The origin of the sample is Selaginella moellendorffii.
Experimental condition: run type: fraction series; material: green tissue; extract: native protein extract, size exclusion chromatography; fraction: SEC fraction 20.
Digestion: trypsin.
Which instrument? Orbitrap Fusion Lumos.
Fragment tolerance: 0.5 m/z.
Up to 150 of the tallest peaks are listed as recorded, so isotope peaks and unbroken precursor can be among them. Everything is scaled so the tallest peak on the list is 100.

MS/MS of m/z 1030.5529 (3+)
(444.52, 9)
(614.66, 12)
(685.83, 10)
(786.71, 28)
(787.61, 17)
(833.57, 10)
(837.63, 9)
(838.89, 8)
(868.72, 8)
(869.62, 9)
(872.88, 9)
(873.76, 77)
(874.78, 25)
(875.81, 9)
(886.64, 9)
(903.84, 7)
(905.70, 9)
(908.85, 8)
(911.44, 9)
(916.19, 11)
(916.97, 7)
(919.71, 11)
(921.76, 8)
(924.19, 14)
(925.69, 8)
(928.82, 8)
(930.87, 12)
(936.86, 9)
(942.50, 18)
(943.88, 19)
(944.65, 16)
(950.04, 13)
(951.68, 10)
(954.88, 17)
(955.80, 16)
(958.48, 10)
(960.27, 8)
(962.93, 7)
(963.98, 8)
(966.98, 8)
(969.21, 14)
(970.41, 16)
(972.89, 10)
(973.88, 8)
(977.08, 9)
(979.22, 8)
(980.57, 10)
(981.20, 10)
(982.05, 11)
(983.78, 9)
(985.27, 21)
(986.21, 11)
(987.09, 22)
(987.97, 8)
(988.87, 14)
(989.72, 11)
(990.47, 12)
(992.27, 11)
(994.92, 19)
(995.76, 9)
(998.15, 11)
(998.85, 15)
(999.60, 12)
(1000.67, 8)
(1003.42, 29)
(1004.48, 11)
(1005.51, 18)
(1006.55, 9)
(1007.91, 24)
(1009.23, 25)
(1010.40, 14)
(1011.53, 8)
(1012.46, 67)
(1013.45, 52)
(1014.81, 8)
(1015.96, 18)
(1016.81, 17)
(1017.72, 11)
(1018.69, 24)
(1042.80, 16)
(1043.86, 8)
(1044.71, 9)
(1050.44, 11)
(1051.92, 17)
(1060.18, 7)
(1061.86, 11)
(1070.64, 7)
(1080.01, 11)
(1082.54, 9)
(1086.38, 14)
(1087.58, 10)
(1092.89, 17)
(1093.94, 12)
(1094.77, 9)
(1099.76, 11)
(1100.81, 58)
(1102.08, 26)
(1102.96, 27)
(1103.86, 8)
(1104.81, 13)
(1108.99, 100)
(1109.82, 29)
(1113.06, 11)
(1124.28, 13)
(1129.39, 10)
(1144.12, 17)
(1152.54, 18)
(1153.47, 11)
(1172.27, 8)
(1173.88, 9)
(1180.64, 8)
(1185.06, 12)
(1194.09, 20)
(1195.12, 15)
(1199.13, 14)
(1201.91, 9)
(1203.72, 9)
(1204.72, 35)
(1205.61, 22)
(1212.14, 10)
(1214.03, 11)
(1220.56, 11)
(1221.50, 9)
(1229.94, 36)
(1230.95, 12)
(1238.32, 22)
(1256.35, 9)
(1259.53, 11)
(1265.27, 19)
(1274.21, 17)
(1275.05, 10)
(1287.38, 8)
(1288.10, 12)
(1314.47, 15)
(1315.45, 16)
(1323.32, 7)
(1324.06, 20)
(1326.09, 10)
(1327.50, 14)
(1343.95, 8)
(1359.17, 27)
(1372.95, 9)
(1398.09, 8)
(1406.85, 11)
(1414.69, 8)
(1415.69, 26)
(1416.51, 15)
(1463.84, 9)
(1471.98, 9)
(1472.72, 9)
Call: SVTDIVDGVRPTTEEFLENLSTAAVALLK selected as M+1 - 50%; SVTDIVDGVRPTTEEFLEN(deam)LSTAAVALLK - 10%
Neutral mass: 3088.637 Da (M+1 peak)
Matched peaks (best match):
mz,ion
444.52,y_4
614.66,y_6
786.71,y_8
873.76,y_9
1100.81,y_11
1229.94,y_12
1180.64,y_22^2+
1287.38,y_24^2+
1343.95,y_25^2+
886.64,b_9
1042.80,b_10
930.87,b_17^2+
1108.99,b_20^2+
1323.32,b_25^2+
1471.98,b_28^2+
868.72,b_9-18
1043.86,b_10 isotope
1230.95,y_12 isotope